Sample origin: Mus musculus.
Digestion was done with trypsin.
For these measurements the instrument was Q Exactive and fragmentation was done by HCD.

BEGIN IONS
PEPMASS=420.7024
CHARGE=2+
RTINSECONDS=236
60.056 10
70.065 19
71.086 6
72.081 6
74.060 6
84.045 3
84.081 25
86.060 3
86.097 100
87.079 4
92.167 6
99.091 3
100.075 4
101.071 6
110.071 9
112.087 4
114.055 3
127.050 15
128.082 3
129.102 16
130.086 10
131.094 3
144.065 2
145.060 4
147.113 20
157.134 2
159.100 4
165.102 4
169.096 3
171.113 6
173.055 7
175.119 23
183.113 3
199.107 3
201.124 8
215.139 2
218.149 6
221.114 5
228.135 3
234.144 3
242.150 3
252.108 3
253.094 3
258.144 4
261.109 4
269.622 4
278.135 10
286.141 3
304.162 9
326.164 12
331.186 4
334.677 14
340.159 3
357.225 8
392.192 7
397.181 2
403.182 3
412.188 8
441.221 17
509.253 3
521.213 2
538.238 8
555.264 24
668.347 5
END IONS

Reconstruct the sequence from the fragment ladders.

The precursor ion at m/z 420.7024 carries charge 2+, so its neutral mass is 839.390 Da.

y fragments, read from the C-terminus, starting with one water and one proton (19.018):
y1 175.119: +156.101 = R
y2 304.162: +129.043 = E
y3 441.221: +137.059 = H
y4 555.264: +114.043 = N
y5 668.347: +113.083 = L/I
Final y -> MH+: 172.05 = a gap that fits D + G (order open)

b series, reading in from the N-terminus, initial value a proton (1.007):
b2 173.055: +172.048 = a gap that fits D + G (order open)
b3 286.141: +113.086 = L/I

Putting the steps together: (172.048 Da)LNHER. This is not a full sequence. L is written for L/I.

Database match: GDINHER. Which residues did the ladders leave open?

172.048 = GD (calculated 172.048)
Its calculated mass is 839.389 Da, and the precursor gives 839.390.

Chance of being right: 0.99
Annotated peaks:
| m/z | ion |
|---|---|
| 84.045 | Imm-E-18 |
| 86.097 | Imm-L/I |
| 110.071 | Imm-H |
| 112.087 | Imm-R-17 |
| 145.060 | a2 |
| 173.055 | b2 |
| 175.119 | y1 |
| 228.135 | int IN |
| 252.108 | int NH |
| 258.144 | a3 |
| 269.622 | y4-17^2 |
| 278.135 | y4^2 |
| 286.141 | b3 |
| 304.162 | y2 |
| 326.164 | y5-17^2 |
| 334.677 | y5^2 |
| 392.192 | y6^2 |
| 412.188 | prec-17^2 |
| 441.221 | y3 |
| 538.238 | y4-17 |
| 555.264 | y4 |
| 668.347 | y5 |